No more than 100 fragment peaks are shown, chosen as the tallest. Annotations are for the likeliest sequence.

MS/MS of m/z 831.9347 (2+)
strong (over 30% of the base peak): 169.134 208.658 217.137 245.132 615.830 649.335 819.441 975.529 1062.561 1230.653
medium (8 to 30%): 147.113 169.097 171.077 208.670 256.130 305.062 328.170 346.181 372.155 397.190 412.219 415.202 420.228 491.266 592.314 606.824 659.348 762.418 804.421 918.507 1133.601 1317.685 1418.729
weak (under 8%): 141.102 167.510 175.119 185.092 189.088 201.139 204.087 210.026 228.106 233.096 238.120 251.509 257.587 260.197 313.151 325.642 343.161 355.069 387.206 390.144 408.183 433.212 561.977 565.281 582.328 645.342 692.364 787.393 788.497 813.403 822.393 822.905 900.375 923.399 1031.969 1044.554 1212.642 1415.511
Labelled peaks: y13 (1230.65) | y8 (819.44) | y13 2+ (615.83) | a2 (217.14) | b2 (245.13) | y11 (1062.56) | y10 (975.53) | y6 (649.34) | y15 (1418.73) | y12 (1133.60) | b4-H2O (415.20) | y14 (1317.69) | b3 (346.18) | b3-H2O (328.17) | y4 (491.27) | TS-H2O internal (171.08) | y9 (918.51) | y3 (420.23) | SPA internal (256.13) | PA internal (169.10) | PASGV internal (412.22) | y14 2+ (659.35) | y7 (762.42) | y1 (147.11) | y5 (592.31) | y13-H2O 2+ (606.82) | PASG internal (313.15) | SPA-H2O internal (238.12) | y11-H2O (1044.55) | b4 (433.21) | SP internal (185.09) | MT internal (233.10) | SPAS internal (343.16) | y13-H2O (1212.64) | PA-CO internal (141.10) | TS internal (189.09) | y2 (260.20) | GTAC(cam) internal (390.14)
First choice: LMTSPASGVGLGTAC(cam)IK [very high]
Chemical formula: C70H123N19O23S2
Calculated mass: 1661.8481 Da
Share of listed intensity explained: 70%
Cleavages seen: 15 of 16
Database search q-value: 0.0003
Protein match: Transcobalamin-2 (Tcn2, O88968)
Protein positions: 256-272
Organism: Mus musculus
Neutral mass: 1661.855 Da

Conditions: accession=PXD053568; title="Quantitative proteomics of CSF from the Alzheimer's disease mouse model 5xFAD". Sample organism: Mus musculus. Experimental condition: material: cerebrospinal fluid. Proteolysis: trypsin. Acquisition: HCD on Q Exactive HF.